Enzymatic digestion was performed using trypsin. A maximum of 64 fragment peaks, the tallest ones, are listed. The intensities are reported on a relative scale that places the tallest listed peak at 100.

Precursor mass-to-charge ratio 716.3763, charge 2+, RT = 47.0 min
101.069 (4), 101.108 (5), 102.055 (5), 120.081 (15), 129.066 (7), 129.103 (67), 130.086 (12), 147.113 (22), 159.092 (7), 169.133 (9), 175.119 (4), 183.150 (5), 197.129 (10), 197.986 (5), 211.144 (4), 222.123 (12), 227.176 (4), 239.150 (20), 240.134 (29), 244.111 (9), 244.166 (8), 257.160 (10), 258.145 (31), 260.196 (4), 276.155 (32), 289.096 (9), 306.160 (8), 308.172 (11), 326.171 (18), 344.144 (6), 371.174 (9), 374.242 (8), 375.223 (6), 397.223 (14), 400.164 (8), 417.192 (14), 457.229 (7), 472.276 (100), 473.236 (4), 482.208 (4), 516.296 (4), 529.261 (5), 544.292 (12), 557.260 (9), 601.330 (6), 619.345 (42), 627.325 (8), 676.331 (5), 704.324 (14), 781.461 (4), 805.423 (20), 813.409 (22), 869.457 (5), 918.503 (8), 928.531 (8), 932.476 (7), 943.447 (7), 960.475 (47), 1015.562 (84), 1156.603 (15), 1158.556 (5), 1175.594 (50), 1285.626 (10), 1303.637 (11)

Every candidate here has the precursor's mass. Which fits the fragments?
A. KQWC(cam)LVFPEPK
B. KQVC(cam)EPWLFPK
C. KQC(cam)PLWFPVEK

C. Matched b and y ions per candidate: 6 for A, 6 for B and 17 for C.

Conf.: confident, 99%
Peaks accounted for: y1 147.113 | y2 276.155 | y3 375.223 | y4 472.276 | y5 619.345 | y6 805.423 | y7 918.503 | y8 1015.562 | y9 1175.594 | y10 1303.637 | b2 257.160 | b3 417.192 | b5 627.325 | b6 813.409 | b7 960.475 | b9 1156.603 | b10 1285.626 | y1-H2O 129.103 | y1-NH3 130.086 | y2-H2O 258.145 | y5-H2O 601.330 | y9-NH3 1158.556 | b2-H2O 239.150 | b2-NH3 240.134 | b3-NH3 400.164 | b7-NH3 943.447 | a1 101.108 | a7 932.476 | int PV-CO 169.133 | int PL-CO 183.150 | int PV 197.129 | int PL 211.144 | int QC(cam) 289.096 | int PVE 326.171 | int C(cam)PL 371.174 | int PLW 397.223 | int FPVE 473.236 | int PLWF 544.292 | imm. E 102.055 | imm. F 120.081 | imm. W 159.092